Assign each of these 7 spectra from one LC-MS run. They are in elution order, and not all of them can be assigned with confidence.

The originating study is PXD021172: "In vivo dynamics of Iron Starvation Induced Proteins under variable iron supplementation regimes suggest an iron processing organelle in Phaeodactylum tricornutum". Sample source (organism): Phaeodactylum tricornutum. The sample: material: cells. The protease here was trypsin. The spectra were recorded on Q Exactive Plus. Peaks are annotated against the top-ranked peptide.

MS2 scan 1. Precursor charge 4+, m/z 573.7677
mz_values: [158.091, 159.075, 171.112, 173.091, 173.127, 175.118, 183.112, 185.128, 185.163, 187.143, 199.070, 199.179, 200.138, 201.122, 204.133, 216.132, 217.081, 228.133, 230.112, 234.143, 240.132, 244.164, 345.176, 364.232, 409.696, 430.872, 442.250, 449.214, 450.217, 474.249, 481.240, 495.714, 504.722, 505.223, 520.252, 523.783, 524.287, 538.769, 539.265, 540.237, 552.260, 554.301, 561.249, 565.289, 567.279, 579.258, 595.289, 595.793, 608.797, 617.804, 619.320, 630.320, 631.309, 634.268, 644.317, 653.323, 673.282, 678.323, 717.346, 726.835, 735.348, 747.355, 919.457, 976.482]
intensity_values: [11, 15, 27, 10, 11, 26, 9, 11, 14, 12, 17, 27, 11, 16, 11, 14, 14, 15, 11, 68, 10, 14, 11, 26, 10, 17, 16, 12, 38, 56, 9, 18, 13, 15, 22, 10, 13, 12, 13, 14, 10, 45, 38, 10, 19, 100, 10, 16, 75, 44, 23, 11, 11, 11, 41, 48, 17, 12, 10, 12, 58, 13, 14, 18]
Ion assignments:
234.143  y2+ +SK
450.217  y4+ +SE
579.258  y5+ +E
678.323  y6+ +V
735.348  y7+ +G
634.268  y13++
364.232  b3+ +ILH
216.132  y2-H2O+
345.176  y3-H2O+
173.091  y3-H2O++
561.249  y5-H2O+
199.179  a2+
230.112  int. GTA
Assignment: ILHAD[Carbamidomethyl]TLGM[Oxidation]GDGTAMGVESESK
Confidence in the match: 10%
Other contenders: ILHADTLGM[Oxidation]GD[Carbamidomethyl]GTAMGVESESK, probability 10%; ILHADTLGM[Oxidation]GDGTAM[Carbamidomethyl]GVESESK, probability 10%
Observed mass: 2291.042 Da

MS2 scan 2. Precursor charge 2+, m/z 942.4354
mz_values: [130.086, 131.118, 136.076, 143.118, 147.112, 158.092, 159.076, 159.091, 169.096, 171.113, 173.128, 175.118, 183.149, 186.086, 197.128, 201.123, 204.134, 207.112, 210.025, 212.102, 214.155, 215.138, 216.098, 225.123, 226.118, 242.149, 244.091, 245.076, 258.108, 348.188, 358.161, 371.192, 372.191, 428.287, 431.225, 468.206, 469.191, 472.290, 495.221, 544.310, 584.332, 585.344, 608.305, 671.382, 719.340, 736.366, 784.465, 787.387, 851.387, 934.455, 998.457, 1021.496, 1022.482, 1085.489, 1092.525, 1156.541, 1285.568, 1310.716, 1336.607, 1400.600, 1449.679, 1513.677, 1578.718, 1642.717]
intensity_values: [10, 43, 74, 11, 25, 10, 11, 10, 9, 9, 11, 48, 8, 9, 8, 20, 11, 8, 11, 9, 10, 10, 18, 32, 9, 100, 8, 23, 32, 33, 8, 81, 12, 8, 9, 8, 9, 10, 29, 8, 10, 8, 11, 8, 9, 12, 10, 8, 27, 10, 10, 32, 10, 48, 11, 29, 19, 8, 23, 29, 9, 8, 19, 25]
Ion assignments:
147.112  y1+ +K
204.134  y2+ +G
348.188  y4+ +GS
495.221  y5+ +M[Oxidation]
608.305  y6+ +L
736.366  y7+ +Q
851.387  y8+ +D
998.457  y9+ +F
1085.489  y10+ +S
1285.568  y12+ +EA
1400.600  y13+ +D
1513.677  y14+ +L
1642.717  y15+ +E
242.149  b2+ +IQ
371.192  b3+ +E
130.086  y1-NH3+
431.225  y5-CH4SO+
544.310  y6-CH4SO+
719.340  y7-NH3+
787.387  y8-CH4SO+
934.455  y9-CH4SO+
1021.496  y10-CH4SO+
1092.525  y11-CH4SO+
1449.679  y14-CH4SO+
1578.718  y15-CH4SO+
225.123  b2-NH3+
214.155  a2+
159.076  int. AS
216.098  int. DQ-CO
244.091  int. DQ
245.076  int. DE
258.108  int. QE
358.161  int. ELD
Assignment: IQELDEASFDQLM[Oxidation]GSGK
Confidence in the match: 99%
Other contenders: none
Chemical formula: C79H126N20O31S
Taxon: Phaeodactylum tricornutum
Observed mass: 1882.856 Da

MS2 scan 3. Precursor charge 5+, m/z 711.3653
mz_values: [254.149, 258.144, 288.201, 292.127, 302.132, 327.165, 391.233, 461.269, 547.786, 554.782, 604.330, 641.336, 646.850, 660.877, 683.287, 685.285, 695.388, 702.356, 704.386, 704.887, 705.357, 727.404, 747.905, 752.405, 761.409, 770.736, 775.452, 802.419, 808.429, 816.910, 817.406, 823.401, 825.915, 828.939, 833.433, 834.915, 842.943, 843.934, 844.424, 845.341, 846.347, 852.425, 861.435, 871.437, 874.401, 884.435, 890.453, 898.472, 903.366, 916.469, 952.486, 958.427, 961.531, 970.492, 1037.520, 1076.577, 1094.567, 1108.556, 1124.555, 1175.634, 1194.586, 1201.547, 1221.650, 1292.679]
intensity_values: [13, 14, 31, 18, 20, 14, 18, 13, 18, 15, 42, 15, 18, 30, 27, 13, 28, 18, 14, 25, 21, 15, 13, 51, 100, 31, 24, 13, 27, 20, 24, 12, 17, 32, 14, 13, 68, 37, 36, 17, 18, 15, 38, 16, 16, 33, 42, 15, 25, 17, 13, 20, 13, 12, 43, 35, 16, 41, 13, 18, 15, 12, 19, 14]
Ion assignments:
461.269  y4+
833.433  y7+ +KDE
890.453  y8+ +G
1037.520  y9+ +F
1108.556  y10+ +A
554.782  y10++
1221.650  y11+ +L
1292.679  y12+ +A
646.850  y12++
825.915  y15++ +QTE
861.435  y16++ +A
884.435  b8+
1094.567  b10+ +PI
547.786  b10++
604.330  b11++ +L
660.877  b12++ +L
704.386  b13++ +S
761.409  b14++ +N
842.943  b15++ +Y
916.469  b16++ +F
702.356  y13-H2O++
816.910  y15-H2O++
817.406  y15-NH3++
852.425  y16-H2O++
695.388  b13-H2O++
752.405  b14-H2O++
302.132  int. TEA
Assignment: LGAPVDHH[Carbamidomethyl]PILLSNYFAQTEALAFGKDESQVK
Confidence in the match: 25%
Other contenders: LGAPVDH[Carbamidomethyl]HPILLSNYFAQTEALAFGKDESQVK, probability 25%; LGAPVD[Carbamidomethyl]HHPILLSNYFAQTEALAFGKDESQVK, probability 15%
Observed mass: 3551.790 Da

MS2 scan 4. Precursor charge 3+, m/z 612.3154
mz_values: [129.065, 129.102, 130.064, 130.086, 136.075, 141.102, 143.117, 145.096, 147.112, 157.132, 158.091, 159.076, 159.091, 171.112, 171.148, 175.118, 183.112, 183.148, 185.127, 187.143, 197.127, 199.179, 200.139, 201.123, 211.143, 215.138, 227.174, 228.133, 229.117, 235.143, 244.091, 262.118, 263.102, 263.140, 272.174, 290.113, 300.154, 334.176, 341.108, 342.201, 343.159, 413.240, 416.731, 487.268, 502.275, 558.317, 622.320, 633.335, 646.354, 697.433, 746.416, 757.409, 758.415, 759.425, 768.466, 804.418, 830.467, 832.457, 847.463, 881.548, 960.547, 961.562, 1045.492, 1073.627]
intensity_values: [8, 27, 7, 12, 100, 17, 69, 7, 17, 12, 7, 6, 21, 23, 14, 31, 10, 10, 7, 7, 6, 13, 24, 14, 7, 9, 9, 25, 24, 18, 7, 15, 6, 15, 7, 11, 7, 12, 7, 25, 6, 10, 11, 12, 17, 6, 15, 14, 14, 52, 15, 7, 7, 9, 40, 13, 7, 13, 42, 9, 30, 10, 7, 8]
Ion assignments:
147.112  y1+ +K
622.320  y6+
832.457  y8+ +PL
416.731  y8++
263.140  b2+ +VY
334.176  b3+ +A
129.102  y1-H2O+
130.086  y1-NH3+
235.143  a2+
228.133  int. AVG
136.075  Imm-Y
Assignment: VYAVGSYFDPLAM[Oxidation]SAVK with an M+1 precursor
Confidence in the match: 55%
Other contenders: none
Observed mass: 1833.924 Da (M+1 peak)

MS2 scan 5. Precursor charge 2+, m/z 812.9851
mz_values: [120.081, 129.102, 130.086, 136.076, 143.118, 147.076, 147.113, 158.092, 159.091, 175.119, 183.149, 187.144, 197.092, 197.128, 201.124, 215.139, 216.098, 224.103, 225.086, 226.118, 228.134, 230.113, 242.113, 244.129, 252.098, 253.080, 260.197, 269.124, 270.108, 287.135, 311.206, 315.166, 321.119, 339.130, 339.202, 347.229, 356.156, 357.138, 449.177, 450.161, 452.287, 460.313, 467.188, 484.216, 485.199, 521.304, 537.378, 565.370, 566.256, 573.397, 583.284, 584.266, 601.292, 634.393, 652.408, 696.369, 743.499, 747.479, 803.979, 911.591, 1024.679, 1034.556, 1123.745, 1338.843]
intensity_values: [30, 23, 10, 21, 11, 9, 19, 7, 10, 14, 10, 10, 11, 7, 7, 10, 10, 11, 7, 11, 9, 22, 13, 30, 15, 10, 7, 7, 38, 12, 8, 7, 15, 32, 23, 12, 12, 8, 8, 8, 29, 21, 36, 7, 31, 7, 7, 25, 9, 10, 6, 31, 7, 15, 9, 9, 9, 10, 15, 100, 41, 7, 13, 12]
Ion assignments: none
Assignment: not identified
Observed mass: 1623.956 Da

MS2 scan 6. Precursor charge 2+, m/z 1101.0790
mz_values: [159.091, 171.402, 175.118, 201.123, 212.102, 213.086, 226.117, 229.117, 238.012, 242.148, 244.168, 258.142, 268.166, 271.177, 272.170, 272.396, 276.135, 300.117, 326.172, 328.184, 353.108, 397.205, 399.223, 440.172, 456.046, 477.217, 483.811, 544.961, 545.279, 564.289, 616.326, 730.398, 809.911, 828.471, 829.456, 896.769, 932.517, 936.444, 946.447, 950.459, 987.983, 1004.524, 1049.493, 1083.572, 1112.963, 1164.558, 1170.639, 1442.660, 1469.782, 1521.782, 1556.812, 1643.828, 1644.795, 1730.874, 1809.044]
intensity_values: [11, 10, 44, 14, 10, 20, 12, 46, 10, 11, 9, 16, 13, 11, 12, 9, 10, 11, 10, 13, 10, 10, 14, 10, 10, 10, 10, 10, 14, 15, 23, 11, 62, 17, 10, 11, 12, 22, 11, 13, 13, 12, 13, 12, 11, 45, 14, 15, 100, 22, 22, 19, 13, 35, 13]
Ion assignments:
175.118  y1+ +R
272.170  y2+ +P
545.279  y4+ +C[Carbamidomethyl]I
616.326  y5+ +A
828.471  y7+ +VL
1469.782  y14+
1556.812  y15+ +S
1643.828  y16+ +S
1730.874  y17+ +S
229.117  b2+ +DL
328.184  b3+ +V
399.223  b4+ +A
201.123  a2+
242.148  int. VAA
300.117  int. PSD
Assignment: DLVAASSSPSDATAVVLAC[Carbamidomethyl]IPR with an M+1 precursor
Confidence in the match: 90%
Other contenders: none
Chemical formula: C93H158N26O33S
Taxon: Phaeodactylum tricornutum
Observed mass: 2200.143 Da (M+1 peak)

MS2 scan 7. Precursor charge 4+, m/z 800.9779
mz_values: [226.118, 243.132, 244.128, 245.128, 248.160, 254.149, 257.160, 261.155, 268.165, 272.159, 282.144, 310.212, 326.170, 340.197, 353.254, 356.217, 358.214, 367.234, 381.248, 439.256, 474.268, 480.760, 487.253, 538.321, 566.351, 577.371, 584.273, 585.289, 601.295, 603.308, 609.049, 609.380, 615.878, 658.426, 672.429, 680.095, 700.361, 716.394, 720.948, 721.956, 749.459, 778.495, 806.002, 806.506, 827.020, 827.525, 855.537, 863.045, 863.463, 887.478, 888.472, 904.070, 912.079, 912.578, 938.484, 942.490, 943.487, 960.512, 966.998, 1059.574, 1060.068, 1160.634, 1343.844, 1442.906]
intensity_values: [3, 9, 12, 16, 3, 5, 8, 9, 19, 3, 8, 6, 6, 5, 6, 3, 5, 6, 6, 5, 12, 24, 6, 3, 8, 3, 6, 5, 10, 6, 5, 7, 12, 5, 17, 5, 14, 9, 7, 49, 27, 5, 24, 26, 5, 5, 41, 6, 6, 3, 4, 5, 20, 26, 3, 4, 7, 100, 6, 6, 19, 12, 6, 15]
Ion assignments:
261.155  y2+ +NK
474.268  y4+ +NV
603.308  y5+ +E
716.394  y6+ +I
863.463  y7+ +F
960.512  y8+ +P
480.760  y8++
1059.574  y9+ +V
1160.634  y10+ +T
367.234  b3+ +[Carbamidomethyl]-VLP
244.128  y2-NH3+
943.487  y8-NH3+
268.165  int. AVP
310.212  int. VPL
340.197  int. PNK
358.214  int. PFI
381.248  int. AVPL
487.253  int. PFIE
601.295  int. PFIEN
700.361  int. PFIENV
Assignment: [Carbamidomethyl]-VLPNKLLGVLAMAAVPLGLITVPFIENVNK
Confidence in the match: 35%
Other contenders: none
Observed mass: 3199.882 Da